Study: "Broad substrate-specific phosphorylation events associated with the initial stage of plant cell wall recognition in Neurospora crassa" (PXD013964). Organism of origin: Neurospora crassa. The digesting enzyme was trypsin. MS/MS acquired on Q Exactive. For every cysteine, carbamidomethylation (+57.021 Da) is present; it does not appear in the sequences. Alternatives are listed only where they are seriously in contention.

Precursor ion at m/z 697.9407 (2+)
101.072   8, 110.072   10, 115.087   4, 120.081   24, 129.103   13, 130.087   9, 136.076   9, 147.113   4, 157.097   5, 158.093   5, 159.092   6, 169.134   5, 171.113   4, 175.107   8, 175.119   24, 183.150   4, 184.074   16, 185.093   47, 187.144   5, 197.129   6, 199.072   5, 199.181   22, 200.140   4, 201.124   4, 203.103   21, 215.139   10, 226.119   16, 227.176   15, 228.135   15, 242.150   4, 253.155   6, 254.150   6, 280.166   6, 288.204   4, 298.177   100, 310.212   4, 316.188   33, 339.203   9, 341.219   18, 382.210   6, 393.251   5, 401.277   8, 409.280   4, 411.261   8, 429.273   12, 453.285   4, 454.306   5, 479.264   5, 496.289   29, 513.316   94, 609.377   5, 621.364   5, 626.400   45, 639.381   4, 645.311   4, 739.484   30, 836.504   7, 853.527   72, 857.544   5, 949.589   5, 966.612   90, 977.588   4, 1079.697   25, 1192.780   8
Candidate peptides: {"TTLILNLLPQLR": "99%"}
Modified residues: none; Precursor mass error: +0.8 ppm; Matched intensity: 81%; Source protein: CobW domain-containing protein (NCU03781, Q1K7A1); Location: 23-34; Order not fixed by the main ion series: P9-Q10
Labelled peaks: {"y1": 175.119, "y2": 288.204, "y4": 513.316, "y5": 626.400, "y6": 739.484, "y7": 853.527, "y8": 966.612, "y9": 1079.697, "y10": 1192.780, "b2": 203.103, "b3": 316.188, "b4": 429.273, "y1-NH3": 158.093, "y4-NH3": 496.289, "y5-NH3": 609.377, "y7-NH3": 836.504, "y8-NH3": 949.589, "b2-H2O": 185.093, "b3-H2O": 298.177, "b4-H2O": 411.261, "a2": 175.107, "a4": 401.277, "int(TL-CO)": 187.144, "int(TL-H2O)": 197.129, "int(LI-CO)": 199.181, "int(LN-CO)": 200.140, "int(TL)": 215.139, "int(PQ)": 226.119, "int(LI)": 227.176, "int(LN)": 228.135, "int(QL)": 242.150, "int(LPQ)": 339.203, "int(ILN)": 341.219, "int(LILN)": 454.306, "imm(Q)": 101.072}